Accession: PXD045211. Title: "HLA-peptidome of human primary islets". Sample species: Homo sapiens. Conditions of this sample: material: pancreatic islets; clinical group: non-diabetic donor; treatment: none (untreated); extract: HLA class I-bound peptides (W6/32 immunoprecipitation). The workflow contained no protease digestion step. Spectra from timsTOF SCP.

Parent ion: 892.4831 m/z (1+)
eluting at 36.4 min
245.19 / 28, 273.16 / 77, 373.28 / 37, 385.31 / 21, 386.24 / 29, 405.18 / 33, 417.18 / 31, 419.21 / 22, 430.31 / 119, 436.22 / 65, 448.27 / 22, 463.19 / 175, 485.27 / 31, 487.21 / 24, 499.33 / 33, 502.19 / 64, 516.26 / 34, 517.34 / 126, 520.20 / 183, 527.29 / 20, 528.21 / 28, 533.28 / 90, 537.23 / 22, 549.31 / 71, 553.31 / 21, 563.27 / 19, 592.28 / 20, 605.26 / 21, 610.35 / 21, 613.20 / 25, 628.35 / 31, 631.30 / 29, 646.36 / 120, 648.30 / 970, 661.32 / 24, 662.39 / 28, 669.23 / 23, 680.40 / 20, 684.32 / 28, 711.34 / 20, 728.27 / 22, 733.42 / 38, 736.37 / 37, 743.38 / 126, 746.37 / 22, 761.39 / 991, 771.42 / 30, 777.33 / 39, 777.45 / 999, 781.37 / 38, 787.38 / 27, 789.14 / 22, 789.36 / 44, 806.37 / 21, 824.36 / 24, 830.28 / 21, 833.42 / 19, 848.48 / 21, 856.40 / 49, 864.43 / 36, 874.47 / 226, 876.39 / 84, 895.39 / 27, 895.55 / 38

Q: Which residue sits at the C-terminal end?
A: Leucine or isoleucine (L/I).

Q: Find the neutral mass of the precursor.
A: Result 891.476 Da; calc: (m/z − 1.00728) × 1.

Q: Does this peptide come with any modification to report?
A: No modifications to list.

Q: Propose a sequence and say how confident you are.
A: DPYSGKLI
Assignment confidence: 99%
Next best: n/a

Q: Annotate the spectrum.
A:
- 245.19: y2
- 273.16: int. SGK
- 373.28: y3
- 386.24: int. SGKL
- 405.18: int. PYSG
- 430.31: y4
- 436.22: int. YSGK
- 463.19: b4
- 499.33: y5-H2O
- 502.19: b5-H2O
- 517.34: y5
- 520.20: b5
- 533.28: int. PYSGK
- 646.36: int. PYSGKL
- 648.30: b6
- 662.39: y6-H2O
- 680.40: y6
- 743.38: b7-H2O
- 761.39: b7
- 777.45: y7
- 874.47: precursor-H2O

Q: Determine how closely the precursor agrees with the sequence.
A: The mass error is +6.3 ppm, as the calculated m/z is 892.4775.

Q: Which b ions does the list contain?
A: b4, b5, b6 and b7.

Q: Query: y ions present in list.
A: y2, y3, y4, y5, y6 and y7.

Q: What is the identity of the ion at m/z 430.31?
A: Assignment for m/z 430.31: y4, i.e. the last 4 residues (GKLI), charge 1+.